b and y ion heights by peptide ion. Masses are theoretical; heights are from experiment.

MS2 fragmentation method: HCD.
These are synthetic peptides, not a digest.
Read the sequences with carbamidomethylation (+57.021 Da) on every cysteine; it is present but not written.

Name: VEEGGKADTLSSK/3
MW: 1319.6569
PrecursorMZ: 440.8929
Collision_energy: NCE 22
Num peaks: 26
147.113 1 y1
229.118 26 b2
234.145 1 y2
268.158 1 y5++
300.653 1 b6++
321.177 2 y3
336.172 1 b7++
358.161 2 b3
393.685 1 b8++
415.182 1 b4
425.237 1 y8++
434.261 1 y4
444.209 1 b9++
453.748 1 y9++
482.259 19 y10++
500.751 1 b10++
535.309 3 y5
546.780 100 y11++
600.299 1 b6
611.302 51 y12++
650.336 1 y6
721.373 3 y7
849.468 1 y8
887.411 1 b9
906.489 1 y9
963.511 1 y10

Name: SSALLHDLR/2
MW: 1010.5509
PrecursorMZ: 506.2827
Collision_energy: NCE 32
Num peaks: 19
175.071 13 b2
175.119 10 y1
246.108 45 b3
270.648 21 y4++
288.203 100 y2
327.190 18 y5++
359.193 22 b4
383.732 14 y6++
403.230 19 y3
419.251 18 y7++
462.767 14 y8++
472.277 3 b5
540.289 75 y4
609.336 3 b6
653.373 82 y5
724.362 12 b7
766.457 30 y6
837.494 24 y7
924.526 3 y8

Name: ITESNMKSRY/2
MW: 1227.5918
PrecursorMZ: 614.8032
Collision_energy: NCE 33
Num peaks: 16
182.081 3 y1
215.139 20 b2
338.182 3 y2
399.700 4 y6++
425.214 26 y3
431.214 3 b4
443.216 32 y7++
507.737 31 y8++
524.266 6 b9++
553.309 27 y4
558.261 100 y9++
684.350 19 y5
798.393 21 y6
885.425 68 y7
1014.467 77 y8
1115.515 44 y9

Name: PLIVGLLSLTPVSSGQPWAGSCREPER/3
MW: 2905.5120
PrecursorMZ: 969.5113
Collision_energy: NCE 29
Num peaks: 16
175.119 43 y1
211.144 100 b2
324.228 55 b3
401.214 14 y3
423.297 19 b4
480.318 25 b5
593.402 34 b6
950.442 94 y17++
1000.966 50 y18++
1057.508 43 y19++
1101.024 86 y20++
1157.566 82 y21++
1214.108 41 y22++
1242.619 80 y23++
1292.153 74 y24++
1348.695 24 y25++

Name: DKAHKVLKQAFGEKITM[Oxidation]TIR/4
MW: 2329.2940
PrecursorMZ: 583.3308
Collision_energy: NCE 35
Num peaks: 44
175.119 100 y1
244.129 28 b2
288.203 14 y2
290.664 5 b5++
315.166 27 b3
319.171 12 y5++
340.198 9 b6++
375.713 6 y6++
389.251 24 y3
396.740 12 b7++
439.760 18 y7++
452.225 22 b4
460.787 22 b8++
504.281 7 y8++
513.617 8 y13+++
524.817 20 b9++
527.635 3 b14+++
532.792 33 y9++
536.286 24 y4
551.312 9 y14+++
565.330 13 b15+++
580.320 14 b5
606.326 39 y10++
627.033 6 y16+++
633.870 10 b11++
637.334 78 y5
641.845 42 y11++
648.024 3 b17+++
662.380 10 b12++
672.719 16 y17+++
679.389 18 b6
696.398 28 y18+++
705.874 22 y12++
726.902 19 b13++
750.418 35 y6
769.922 15 y13++
790.949 15 b14++
792.473 15 b7
826.464 10 y14++
875.998 8 y15++
878.513 7 y7
940.045 9 y16++
1064.577 6 y9
1211.645 3 y10